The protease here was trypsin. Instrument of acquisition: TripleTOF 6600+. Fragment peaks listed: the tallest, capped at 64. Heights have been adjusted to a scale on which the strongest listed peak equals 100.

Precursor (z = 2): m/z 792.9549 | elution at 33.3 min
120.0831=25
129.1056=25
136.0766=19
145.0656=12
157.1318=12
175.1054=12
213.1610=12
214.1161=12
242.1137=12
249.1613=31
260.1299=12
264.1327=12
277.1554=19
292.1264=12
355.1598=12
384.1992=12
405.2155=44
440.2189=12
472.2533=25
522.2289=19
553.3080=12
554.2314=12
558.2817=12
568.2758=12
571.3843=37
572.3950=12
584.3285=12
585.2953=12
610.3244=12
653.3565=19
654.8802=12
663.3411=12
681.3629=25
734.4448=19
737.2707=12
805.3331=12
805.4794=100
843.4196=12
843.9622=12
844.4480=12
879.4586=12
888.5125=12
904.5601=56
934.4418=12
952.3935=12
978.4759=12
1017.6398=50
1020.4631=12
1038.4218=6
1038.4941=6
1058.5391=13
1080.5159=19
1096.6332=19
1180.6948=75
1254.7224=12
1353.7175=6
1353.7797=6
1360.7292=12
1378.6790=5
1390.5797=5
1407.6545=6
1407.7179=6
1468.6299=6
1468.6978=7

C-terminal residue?
Residue: lysine (K).

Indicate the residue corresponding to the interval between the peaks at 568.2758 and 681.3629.
Here the gap is 113.0871, a match for leucine or isoleucine (L/I) with its residue mass of 113.0841.

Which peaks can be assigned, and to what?
136.0766 [Imm-Y], 213.1610 [LV internal], 249.1613 [a2], 277.1554 [b2], 405.2155 [b3], 568.2758 [b4], 571.3843 [y5], 654.8802 [y11 2+], 663.3411 [b5-H2O], 681.3629 [b5], 734.4448 [y6], 805.4794 [y7], 904.5601 [y8], 1017.6398 [y9], 1180.6948 [y10]

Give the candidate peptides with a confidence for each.
YLQYLVAYPLLTK 0.99